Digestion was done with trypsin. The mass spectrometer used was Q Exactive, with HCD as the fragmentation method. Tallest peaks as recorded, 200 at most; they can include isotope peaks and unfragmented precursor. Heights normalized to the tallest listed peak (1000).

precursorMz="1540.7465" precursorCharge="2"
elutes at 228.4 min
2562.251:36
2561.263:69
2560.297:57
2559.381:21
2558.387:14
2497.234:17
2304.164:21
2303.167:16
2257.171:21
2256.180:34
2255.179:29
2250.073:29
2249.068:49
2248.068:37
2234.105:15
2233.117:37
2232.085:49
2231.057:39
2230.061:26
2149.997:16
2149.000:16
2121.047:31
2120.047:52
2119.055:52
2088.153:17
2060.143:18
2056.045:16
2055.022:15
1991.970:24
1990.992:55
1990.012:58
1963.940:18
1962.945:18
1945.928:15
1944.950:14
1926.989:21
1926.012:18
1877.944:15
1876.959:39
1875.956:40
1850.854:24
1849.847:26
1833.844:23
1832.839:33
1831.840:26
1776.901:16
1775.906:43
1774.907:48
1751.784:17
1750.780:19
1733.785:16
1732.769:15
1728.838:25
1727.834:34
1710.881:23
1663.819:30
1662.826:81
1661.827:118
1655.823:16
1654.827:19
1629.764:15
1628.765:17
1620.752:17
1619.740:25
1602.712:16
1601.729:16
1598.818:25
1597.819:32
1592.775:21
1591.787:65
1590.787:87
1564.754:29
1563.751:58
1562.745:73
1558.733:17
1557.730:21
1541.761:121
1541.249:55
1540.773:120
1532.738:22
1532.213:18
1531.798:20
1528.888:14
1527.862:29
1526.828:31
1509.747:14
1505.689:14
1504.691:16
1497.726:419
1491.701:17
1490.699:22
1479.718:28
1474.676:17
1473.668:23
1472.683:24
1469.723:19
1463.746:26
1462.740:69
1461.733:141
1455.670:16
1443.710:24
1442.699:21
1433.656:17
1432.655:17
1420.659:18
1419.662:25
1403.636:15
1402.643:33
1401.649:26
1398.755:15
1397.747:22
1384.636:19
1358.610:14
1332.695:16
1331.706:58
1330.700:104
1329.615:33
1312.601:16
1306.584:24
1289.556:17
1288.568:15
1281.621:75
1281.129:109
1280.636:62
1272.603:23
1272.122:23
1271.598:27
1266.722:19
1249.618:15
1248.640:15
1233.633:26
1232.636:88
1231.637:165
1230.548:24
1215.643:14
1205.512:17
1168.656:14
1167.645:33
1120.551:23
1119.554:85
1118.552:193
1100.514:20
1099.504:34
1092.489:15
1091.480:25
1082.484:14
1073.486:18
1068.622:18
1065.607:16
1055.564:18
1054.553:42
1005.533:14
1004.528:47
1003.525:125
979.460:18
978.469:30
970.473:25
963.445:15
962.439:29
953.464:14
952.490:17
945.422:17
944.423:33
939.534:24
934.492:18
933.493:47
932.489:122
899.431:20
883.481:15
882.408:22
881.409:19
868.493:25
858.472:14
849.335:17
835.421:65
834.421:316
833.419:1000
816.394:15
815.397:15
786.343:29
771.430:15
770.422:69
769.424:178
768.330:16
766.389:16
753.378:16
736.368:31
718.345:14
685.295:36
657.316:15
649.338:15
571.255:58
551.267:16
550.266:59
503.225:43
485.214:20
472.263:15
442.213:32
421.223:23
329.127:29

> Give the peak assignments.
y(3) +M(+15.99)VR	421.22
y(4) +E	550.27
y(5) +V	649.34
y(6) +S	736.37
y(7) +P	833.42
y(8) +V	932.49
y(9) +A	1003.53
y(10) +D	1118.55
y(11) +I	1231.64
y(12) +V	1330.70
y(13) +M	1461.73
y(14) +E	1590.79
y(15) +A	1661.83
y(16) +L	1774.91
y(17) +T	1875.96
y(18) +N	1990.01
y(19) +E	2119.06
y(21) +AL	2303.17
y(23)++ +PC(+57.02)	1280.64
b(10)	962.44
b(11) +E	1091.48
b(13) +NT	1306.58
b(14) +L	1419.66
b(15) +A	1490.70
b(16) +E	1619.74
b(17) +M	1750.78
b(18) +V	1849.85
b(19) +I	1962.95
b(21) +DA	2149.00
b(22) +V	2248.07
y(7)-CH4SO	769.42
y(8)-CH4SO	868.49
y(10)-CH4SO	1054.55
y(11)-CH4SO	1167.65
y(13)-CH4SO	1397.75
y(15)-CH4SO	1597.82
y(18)-CH4SO	1926.01
y(23)-NH3++	1272.12
b(6)-H2O	503.23
b(10)-H2O	944.42
b(13)-H2O	1288.57
b(13)-NH3	1289.56
b(14)-H2O	1401.65
b(14)-NH3	1402.64
b(15)-H2O	1472.68
b(15)-NH3	1473.67
b(16)-H2O	1601.73
b(16)-NH3	1602.71
b(17)-H2O	1732.77
b(18)-H2O	1831.84
b(22)-H2O	2230.06
b(22)-NH3	2231.06
internal APC(+57.02)	329.13
internal PC(+57.02)AL	442.21
internal PC(+57.02)ALE	571.26
internal PC(+57.02)ALEN	685.30
y(4) isotope	551.27
y(7)-CH4SO isotope	770.42
y(7)-CH4SO 2nd isotope	771.43
y(7) isotope	834.42
y(7) 2nd isotope	835.42
y(8) isotope	933.49
y(8) 2nd isotope	934.49
b(10)-H2O isotope	945.42
b(10) isotope	963.45
y(9) isotope	1004.53
y(9) 2nd isotope	1005.53
y(10)-CH4SO isotope	1055.56
b(11) isotope	1092.49
y(10) isotope	1119.55
y(10) 2nd isotope	1120.55
y(11)-CH4SO isotope	1168.66
y(11) isotope	1232.64
y(11) 2nd isotope	1233.63
y(23)++ isotope	1281.13
y(23)++ 2nd isotope	1281.62
y(12) isotope	1331.71
y(13)-CH4SO isotope	1398.76
b(14)-NH3 isotope	1403.64
b(14) isotope	1420.66
y(13) isotope	1462.74
y(13) 2nd isotope	1463.75
b(15)-NH3 isotope	1474.68
b(15) isotope	1491.70
y(14) isotope	1591.79
y(15)-CH4SO isotope	1598.82
b(16) isotope	1620.75
y(15) isotope	1662.83
y(15) 2nd isotope	1663.82
b(17)-H2O isotope	1733.79
b(17) isotope	1751.78
y(16) isotope	1775.91
y(16) 2nd isotope	1776.90
b(18)-H2O isotope	1832.84
b(18)-H2O 2nd isotope	1833.84
b(18) isotope	1850.85
y(17) isotope	1876.96
b(19) isotope	1963.94
y(19) isotope	2120.05
y(19) 2nd isotope	2121.05
b(21) isotope	2150.00
b(22) isotope	2249.07
b(22) 2nd isotope	2250.07
y(21) isotope	2304.16

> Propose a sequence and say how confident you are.
GTSFGAPC(+57.02)ALENTLAEMVIDAVPSVEM(+15.99)VR (confidence 99%)

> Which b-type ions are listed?
b10, b11, b13, b14, b15, b16, b17, b18, b19, b21 and b22.

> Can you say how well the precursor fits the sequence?
The computed m/z is 1540.7405; the error is therefore +3.9 ppm.

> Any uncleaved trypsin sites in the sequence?
Zero missed sites.

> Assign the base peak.
m/z 833.419 is y(7): the last 7 residues (PSVEMVR), charge 1+.